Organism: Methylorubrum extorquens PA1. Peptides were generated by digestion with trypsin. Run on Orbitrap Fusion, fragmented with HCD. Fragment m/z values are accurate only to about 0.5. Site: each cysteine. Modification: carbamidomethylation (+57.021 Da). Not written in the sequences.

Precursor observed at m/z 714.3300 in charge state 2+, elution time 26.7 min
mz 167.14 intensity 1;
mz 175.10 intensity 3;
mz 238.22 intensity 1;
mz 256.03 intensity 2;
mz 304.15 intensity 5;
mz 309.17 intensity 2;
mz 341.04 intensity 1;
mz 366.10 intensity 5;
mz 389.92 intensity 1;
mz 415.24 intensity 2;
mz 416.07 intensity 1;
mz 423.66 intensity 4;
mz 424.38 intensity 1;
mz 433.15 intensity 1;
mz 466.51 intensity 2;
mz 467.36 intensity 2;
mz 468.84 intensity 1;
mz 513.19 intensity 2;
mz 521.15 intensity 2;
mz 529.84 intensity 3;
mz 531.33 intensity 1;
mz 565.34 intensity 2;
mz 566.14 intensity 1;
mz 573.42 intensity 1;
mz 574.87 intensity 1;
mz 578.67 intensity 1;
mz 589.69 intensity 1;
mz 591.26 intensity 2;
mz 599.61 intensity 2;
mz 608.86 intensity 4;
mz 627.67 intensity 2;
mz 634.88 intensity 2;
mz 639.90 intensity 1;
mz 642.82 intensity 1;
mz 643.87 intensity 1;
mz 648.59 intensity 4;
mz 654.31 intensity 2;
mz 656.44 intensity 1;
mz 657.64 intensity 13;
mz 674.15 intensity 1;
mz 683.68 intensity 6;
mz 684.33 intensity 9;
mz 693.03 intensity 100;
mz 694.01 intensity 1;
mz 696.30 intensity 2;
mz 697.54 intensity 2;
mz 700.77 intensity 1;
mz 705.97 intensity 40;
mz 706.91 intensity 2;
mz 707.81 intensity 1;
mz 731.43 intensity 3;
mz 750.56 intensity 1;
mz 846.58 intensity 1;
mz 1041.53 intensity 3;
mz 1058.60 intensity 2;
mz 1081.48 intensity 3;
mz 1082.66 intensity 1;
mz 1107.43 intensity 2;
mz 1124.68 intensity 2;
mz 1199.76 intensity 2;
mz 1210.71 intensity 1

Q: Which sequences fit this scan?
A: (carb)-APSAPDDAAREER - 0.85

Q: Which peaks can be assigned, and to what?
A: 175.10 is y1, 304.15 is y2, 366.10 is y6++, 423.66 is y7++, 529.84 is y9++, 608.86 is y11++, 648.59 is y12-H2O++, 657.64 is y12++, 731.43 is y6, 1041.53 is y9-NH3, 1058.60 is y9, 1124.68 is b11, 1199.76 is y11-NH3